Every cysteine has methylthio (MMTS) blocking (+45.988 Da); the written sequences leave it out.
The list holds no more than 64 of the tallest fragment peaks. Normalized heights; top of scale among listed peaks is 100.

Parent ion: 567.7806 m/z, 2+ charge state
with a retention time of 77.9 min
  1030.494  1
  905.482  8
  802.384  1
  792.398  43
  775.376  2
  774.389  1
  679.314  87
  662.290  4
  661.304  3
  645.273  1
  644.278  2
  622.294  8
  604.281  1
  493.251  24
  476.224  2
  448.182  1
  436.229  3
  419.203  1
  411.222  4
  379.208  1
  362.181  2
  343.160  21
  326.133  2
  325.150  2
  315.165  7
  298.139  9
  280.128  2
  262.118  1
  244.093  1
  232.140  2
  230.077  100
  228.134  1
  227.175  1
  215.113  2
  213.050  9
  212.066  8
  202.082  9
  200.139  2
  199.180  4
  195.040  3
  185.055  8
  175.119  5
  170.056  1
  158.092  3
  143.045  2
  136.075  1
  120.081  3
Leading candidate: DNLLGEGGFGR [0.99]
Modifications: none
Theoretical neutral mass: 1133.5465 Da
Precursor mass error: +0.1 ppm
Bond coverage: 9 of 10
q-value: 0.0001
Source protein: non-specific serine/threonine protein kinase (AXG93_4170s1090, A0A176VL24)
Location: 203-213
Measured neutral mass: 1133.547 Da
Stretches of unproven order: D1-N2
Assignments:
120.081 F immonium
158.092 y1-NH3
175.119 y1
199.180 internal LL-CO
200.139 internal NL-CO
202.082 a2
212.066 b2-H2O
213.050 b2-NH3
215.113 y2-NH3
227.175 internal LL
228.134 internal NL
230.077 b2
232.140 y2
244.093 internal GEG
262.118 internal GGF
315.165 a3
325.150 b3-H2O
326.133 b3-NH3
343.160 b3
362.181 y3-NH3
379.208 y3
419.203 y4-NH3
436.229 y4
476.224 y5-NH3
493.251 y5
604.281 y6-H2O
622.294 y6
661.304 y7-H2O
662.290 y7-NH3
679.314 y7
774.389 y8-H2O
775.376 y8-NH3
792.398 y8
905.482 y9

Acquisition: Source species: Marchantia polymorpha. The digest was prepared with trypsin. Instrument used: Orbitrap Exploris 480. Fragmentation used: HCD.